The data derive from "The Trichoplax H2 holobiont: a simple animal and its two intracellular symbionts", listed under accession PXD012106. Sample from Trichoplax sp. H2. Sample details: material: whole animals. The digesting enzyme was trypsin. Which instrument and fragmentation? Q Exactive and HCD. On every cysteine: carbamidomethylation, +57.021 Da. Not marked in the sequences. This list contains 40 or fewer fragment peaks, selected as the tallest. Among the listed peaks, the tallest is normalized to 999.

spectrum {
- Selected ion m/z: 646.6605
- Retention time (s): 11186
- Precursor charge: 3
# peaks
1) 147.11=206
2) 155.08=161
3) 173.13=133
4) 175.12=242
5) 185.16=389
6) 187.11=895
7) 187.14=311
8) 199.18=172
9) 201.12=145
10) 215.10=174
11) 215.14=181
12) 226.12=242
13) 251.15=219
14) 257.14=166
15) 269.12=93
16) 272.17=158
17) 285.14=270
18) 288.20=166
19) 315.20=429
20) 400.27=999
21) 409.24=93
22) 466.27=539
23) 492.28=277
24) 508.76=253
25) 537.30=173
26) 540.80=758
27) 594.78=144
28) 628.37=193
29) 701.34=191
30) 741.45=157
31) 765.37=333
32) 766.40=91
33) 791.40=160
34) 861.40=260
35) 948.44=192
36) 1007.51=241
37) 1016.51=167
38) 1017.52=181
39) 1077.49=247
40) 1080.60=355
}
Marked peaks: 400.27 is y3; 466.27 is b5; 765.37 is y17²⁺; 861.40 is y8; 147.11 is y1; 701.34 is y15²⁺; 537.30 is b6; 155.08 is a2; 594.78 is y12²⁺; 409.24 is b4
Interpretation: [-17.0265]-QALLGAAAAGGNVGDSSDPRK, probability 90%
Matched intensity: 29%
Bonds covered: 7 of 20
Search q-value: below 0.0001
From protein: Rho GDP-dissociation inhibitor 3 (TRIADDRAFT_63598, B3RMN3)
Position in protein: 43-63
Order taken from the database: Q1-L4, G10-V13, G14-D18, P19-R20